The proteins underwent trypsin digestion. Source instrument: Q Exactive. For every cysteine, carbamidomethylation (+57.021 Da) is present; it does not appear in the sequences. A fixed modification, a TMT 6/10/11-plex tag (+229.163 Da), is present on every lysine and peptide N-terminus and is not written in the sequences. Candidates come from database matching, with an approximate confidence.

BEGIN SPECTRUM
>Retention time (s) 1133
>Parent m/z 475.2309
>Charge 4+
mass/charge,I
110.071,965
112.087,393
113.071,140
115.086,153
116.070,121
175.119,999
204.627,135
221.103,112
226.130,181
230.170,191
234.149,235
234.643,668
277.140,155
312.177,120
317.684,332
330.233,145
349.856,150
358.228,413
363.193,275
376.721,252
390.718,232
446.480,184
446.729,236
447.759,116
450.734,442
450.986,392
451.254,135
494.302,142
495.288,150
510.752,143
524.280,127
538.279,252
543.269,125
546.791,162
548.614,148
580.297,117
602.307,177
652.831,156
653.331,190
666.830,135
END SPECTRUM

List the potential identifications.
QHREPS(+79.97)EQEHRR
Estimated confidence: very strong

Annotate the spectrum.
175.12 = y1 | 110.07 = immonium H | 234.64 = y3^2 | 450.73 = precursor-H3PO4^4 | 358.23 = b1 | 112.09 = immonium R-NH3 | 450.99 = precursor-H3PO4^4 13C | 317.68 = b3-NH3^2 | 363.19 = y5^2 | 538.28 = b7-H3PO4^2 | 390.72 = b4^2 | 230.17 = tag ion | 226.13 = y3-NH3^2 | 602.31 = b8-H3PO4^2 | 495.29 = b2 | 330.23 = a1 | 510.75 = y8-H3PO4^2 | 666.83 = b9-H3PO4^2 | 451.25 = y3-NH3 | 580.30 = y4-NH3

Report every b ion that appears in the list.
b1, b2 and b4.

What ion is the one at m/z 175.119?
m/z 175.119 represents y1, namely the last residue (R), charge 1+.

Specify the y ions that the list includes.
y1, y3 and y5.